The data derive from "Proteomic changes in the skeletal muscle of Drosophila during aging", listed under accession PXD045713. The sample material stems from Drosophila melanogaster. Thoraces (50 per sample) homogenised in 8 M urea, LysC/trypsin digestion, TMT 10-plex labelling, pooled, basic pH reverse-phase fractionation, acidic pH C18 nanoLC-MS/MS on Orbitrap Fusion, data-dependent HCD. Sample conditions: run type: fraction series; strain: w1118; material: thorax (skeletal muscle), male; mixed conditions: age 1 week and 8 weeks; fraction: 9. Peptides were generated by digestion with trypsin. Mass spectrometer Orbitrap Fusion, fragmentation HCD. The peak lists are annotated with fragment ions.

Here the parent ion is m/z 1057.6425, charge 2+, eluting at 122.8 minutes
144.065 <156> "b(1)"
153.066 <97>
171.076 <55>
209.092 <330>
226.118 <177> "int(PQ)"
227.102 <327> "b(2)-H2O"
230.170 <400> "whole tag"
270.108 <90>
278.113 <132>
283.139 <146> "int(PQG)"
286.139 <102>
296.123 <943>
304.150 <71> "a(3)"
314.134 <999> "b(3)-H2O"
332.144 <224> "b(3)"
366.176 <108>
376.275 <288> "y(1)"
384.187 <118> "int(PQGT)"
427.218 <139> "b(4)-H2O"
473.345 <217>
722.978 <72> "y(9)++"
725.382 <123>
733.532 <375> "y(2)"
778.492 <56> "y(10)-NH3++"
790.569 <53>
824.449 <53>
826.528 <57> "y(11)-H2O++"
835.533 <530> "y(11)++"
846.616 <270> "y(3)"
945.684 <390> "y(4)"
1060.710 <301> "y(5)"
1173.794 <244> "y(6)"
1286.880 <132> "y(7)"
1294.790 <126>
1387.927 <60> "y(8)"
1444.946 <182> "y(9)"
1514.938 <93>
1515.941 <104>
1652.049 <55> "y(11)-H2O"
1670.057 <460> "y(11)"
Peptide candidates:
* (+42.01)-TTSIPQGTLLDVLK(+229.16)K(+229.16) - 99%
Calculated monoisotopic mass: 2113.2764 Da
Mass error: -2.8 ppm
Stretches of unproven order: T2-S3, P5-Q6